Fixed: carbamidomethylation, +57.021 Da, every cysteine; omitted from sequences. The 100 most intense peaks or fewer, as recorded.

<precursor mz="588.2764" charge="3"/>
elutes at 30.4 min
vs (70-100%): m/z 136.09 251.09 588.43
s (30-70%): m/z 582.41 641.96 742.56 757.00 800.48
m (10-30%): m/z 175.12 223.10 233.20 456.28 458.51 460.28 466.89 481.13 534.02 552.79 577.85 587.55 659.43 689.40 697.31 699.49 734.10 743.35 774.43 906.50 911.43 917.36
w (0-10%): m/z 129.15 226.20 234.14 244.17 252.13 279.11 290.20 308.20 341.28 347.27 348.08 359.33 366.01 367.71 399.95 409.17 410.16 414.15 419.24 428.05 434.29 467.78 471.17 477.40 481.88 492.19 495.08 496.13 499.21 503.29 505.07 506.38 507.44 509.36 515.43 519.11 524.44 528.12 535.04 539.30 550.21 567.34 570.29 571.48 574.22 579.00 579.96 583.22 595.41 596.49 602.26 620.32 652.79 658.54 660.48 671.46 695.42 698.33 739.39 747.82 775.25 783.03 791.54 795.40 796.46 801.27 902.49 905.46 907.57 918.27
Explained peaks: 136.09 is imm Y; 175.12 is y1; 223.10 is a2; 233.20 is b2-H2O; 251.09 is b2; 347.27 is y3; 456.28 is y8 2+; 460.28 is y4; 466.89 is y12 3+ or b12-H2O 3+; 481.13 is b4; 552.79 is b9 2+; 577.85 is y10 2+; 582.41 is prec-H2O 3+; 641.96 is y11 2+; 659.43 is y6; 660.48 is y6 isotope; 699.49 is y12 2+; 757.00 is y13 2+; 774.43 is y7; 775.25 is y7 isotope; 791.54 is y14-H2O 2+; 800.48 is y14 2+; 911.43 is y8
Candidate sequences:
* YSDDKGWHDAQITAR (secure, 99%)
PTMs: none
Calculated mass: 1761.8071 Da
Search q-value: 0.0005

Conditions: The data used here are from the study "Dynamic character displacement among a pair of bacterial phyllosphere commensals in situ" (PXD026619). Species listed for the study: Rhizobium sp. Leaf68 and Sphingomonas sp. Leaf257. Proteins were cut into peptides with trypsin. Spectra were acquired by HCD fragmentation; the instrument was Orbitrap Fusion. Fragments were measured at unit resolution, so match them within 0.5 m/z.